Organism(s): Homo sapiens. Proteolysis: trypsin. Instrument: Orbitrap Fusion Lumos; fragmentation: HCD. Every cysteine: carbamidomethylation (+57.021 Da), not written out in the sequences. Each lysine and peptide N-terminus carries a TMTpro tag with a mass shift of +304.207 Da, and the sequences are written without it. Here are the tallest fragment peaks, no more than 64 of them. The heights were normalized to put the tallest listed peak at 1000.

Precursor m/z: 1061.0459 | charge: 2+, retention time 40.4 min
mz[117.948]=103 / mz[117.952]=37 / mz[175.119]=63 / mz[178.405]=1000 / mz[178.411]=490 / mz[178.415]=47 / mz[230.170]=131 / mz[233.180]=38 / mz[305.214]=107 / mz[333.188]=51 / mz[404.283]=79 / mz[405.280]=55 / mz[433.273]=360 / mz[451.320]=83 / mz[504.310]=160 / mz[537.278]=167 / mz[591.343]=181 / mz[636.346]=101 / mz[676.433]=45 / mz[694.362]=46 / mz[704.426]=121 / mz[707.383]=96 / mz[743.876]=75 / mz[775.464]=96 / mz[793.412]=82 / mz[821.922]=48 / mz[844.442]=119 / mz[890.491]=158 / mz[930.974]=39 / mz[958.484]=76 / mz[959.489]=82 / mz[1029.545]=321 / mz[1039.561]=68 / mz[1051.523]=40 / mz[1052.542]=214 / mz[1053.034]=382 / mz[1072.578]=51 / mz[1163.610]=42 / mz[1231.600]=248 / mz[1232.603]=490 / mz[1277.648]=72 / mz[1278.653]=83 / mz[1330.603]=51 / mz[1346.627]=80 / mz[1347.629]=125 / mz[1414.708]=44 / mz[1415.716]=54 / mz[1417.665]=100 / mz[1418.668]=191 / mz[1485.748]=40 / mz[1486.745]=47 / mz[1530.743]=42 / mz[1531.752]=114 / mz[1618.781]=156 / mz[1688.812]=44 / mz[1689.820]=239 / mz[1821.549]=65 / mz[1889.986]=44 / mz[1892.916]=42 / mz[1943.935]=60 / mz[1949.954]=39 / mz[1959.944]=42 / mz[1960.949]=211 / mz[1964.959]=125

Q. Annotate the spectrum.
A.
m/z 175.12: y1 +R
m/z 333.19: y3 +AS
m/z 537.28: y5 +GF
m/z 636.35: y6 +V
m/z 707.38: y7 +A
m/z 844.44: y8 +H
m/z 958.48: y9 +N
m/z 1231.60: y11 +CL
m/z 1346.63: y12 +D
m/z 1417.67: y13 +A
m/z 1530.74: y14 +L
m/z 1688.81: y16 +AS
m/z 433.27: b1 +Q
m/z 504.31: b2 +A
m/z 591.34: b3 +S
m/z 704.43: b4 +L
m/z 775.46: b5 +A
m/z 890.49: b6 +D
m/z 1163.61: b8 +CL
m/z 1277.65: b9 +N
m/z 1414.71: b10 +H
m/z 1485.75: b11 +A
m/z 405.28: a1
m/z 676.43: a4
m/z 1052.54: precursor-NH3^2+
m/z 305.21: tag ion
m/z 959.49: y9 isotope
m/z 1053.03: precursor-NH3^2+ isotope
m/z 1278.65: b9 isotope
m/z 1347.63: y12 isotope
m/z 1415.72: b10 isotope
m/z 1486.75: b11 isotope

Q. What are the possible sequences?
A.
1) QASLADCLNHAVGFASR (0.99)